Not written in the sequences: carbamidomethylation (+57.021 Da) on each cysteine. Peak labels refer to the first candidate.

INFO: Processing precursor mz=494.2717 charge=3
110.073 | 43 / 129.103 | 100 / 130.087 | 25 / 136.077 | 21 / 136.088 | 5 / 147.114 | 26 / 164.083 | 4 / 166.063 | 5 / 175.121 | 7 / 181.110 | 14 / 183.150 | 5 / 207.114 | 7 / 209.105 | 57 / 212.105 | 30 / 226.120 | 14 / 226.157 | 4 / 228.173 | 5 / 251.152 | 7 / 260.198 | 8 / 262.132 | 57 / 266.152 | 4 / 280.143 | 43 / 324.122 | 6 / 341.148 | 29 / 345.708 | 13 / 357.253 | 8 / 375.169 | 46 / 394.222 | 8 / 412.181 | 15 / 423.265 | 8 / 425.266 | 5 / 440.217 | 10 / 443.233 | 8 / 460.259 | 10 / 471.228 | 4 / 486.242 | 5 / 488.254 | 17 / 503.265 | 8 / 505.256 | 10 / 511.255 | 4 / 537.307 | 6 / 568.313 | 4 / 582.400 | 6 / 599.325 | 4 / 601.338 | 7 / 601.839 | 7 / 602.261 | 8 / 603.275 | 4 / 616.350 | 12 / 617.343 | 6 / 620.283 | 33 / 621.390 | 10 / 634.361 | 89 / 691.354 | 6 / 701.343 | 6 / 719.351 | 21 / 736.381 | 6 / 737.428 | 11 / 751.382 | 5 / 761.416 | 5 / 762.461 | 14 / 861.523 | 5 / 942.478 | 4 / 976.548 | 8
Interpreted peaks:
mz,ion
147.114,y1+
260.198,y2+
423.265,y3+
537.307,y4+
634.361,y5+
762.461,y6+
861.523,y7+
976.548,y8+
601.338,y10++
209.105,b2+
280.143,b3+
505.256,b5+
620.283,b6+
719.351,b7+
129.103,y1-H2O+
130.087,y1-NH3+
262.132,b3-H2O+
701.343,b7-H2O+
181.110,a2+
691.354,a7+
212.105,int PN
226.120,int PQ
226.157,int KP
228.173,int VK
341.148,int PQD
375.169,int PNY
440.217,int PQDV
488.254,int PNYL
503.265,int KPNY
568.313,int PQDVK
110.073,immonium H
136.077,immonium Y
601.839,y10++ isotope
Suggested sequence: HAAPQDVKPNYLK
Estimated confidence: 0.99
Calculated monoisotopic mass: 1479.7834 Da; Precursor error: +6.6 ppm; Share of listed intensity explained: 79%; Bonds covered: 10 of 12; Observed mass: 1479.793 Da; Order not shown by the fragments: H1-A2, P4-Q5

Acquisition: The material is from Homo sapiens. Fragmentation method: HCD.